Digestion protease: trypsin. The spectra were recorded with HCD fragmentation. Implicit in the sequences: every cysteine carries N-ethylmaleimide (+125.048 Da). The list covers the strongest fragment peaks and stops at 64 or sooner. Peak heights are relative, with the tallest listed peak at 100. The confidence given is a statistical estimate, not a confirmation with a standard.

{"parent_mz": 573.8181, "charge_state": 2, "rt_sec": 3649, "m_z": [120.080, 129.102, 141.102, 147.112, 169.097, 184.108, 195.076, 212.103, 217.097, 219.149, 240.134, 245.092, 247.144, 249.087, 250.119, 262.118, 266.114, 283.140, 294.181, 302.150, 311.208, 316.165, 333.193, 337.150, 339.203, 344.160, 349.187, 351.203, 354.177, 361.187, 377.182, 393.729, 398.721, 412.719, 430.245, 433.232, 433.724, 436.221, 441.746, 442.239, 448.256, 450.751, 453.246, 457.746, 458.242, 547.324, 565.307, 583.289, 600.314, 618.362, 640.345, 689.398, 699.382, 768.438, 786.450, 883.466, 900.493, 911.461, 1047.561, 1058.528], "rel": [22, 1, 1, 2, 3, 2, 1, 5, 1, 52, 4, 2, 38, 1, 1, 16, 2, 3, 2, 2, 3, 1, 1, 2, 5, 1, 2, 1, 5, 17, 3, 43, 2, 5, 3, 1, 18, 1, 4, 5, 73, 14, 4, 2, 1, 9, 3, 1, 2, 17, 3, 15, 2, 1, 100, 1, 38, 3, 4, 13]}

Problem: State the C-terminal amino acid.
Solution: Lysine, K.

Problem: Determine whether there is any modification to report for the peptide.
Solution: No modifications to list.

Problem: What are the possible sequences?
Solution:
#1 VFNPAAVPGFK [99%]

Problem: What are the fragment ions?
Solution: imm(F) 120.080 | y1-18 129.102 | int. PA-28 141.102 | y1 147.112 | int. PA 169.097 | int. NP-28 184.108 | int. NP 212.103 | a2 219.149 | int. PAA 240.134 | b2 247.144 | int. FN 262.118 | int. NPA 283.140 | y2 294.181 | int. PGF 302.150 | a3 333.193 | int. PAAV 339.203 | b3-17 344.160 | y3 351.203 | int. NPAA 354.177 | b3 361.187 | y8(2+) 393.729 | y4-18 430.245 | y9-17(2+) 442.239 | y4 448.256 | y9(2+) 450.751 | b4 458.242 | y5 547.324 | precursor-17(2+) 565.307 | b6-17 583.289 | b6 600.314 | y6 618.362 | y7 689.398 | b7 699.382 | y8 786.450 | y9-17 883.466 | y9 900.493 | y10 1047.561

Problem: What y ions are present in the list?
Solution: y1, y2, y3, y4, y5, y6, y7, y8, y9 and y10.

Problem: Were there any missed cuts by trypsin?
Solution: None.

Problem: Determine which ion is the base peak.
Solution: mz=786.450; ion=y8; description=the last 8 residues (PAAVPGFK), charge 1+

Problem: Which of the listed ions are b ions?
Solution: b2, b3, b4, b6 and b7.